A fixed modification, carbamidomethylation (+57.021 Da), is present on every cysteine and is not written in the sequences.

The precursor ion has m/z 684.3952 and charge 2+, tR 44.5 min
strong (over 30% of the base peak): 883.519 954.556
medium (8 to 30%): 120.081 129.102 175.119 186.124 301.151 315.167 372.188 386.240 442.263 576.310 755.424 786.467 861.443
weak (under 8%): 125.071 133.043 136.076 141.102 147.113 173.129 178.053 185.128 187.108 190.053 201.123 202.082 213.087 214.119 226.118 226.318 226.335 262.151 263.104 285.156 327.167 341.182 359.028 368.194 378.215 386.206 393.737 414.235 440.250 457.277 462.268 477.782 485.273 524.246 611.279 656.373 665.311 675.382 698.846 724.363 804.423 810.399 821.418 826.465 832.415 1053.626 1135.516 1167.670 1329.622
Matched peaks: 129.102 y1-18, 133.043 immonium C(cam), 147.113 y1, 173.129 a2, 186.124 internal NV-28, 201.123 b2, 202.082 internal SN, 214.119 internal NV, 285.156 internal NVA, 301.151 internal SNV, 315.167 b3, 372.188 internal SNVA, 386.240 a4, 393.737 y6^2+, 414.235 b4, 442.263 y7^2+, 457.277 a5, 477.782 y8^2+, 485.273 b5, 786.467 y6, 883.519 y7, 954.556 y8, 1053.626 y9, 1167.670 y10
Putative IDs:
- LSNVAPPCILRK (0.99)
Modified residues: only the fixed ones; Molecular formula: C60H106N18O16S; Monoisotopic mass: 1366.7755 Da; Intensity explained: 64%; Bonds covered: 6 of 11; Species: Rattus norvegicus; Measured neutral mass: 1366.776 Da

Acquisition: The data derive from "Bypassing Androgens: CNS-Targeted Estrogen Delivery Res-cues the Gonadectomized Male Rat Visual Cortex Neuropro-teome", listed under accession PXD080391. The sample analysed here came from Rattus norvegicus. Experimental condition: strain: Brown Norway; material: visual cortex; treatment: orchiectomy. Protease: trypsin. Instrument: Orbitrap Exploris 480.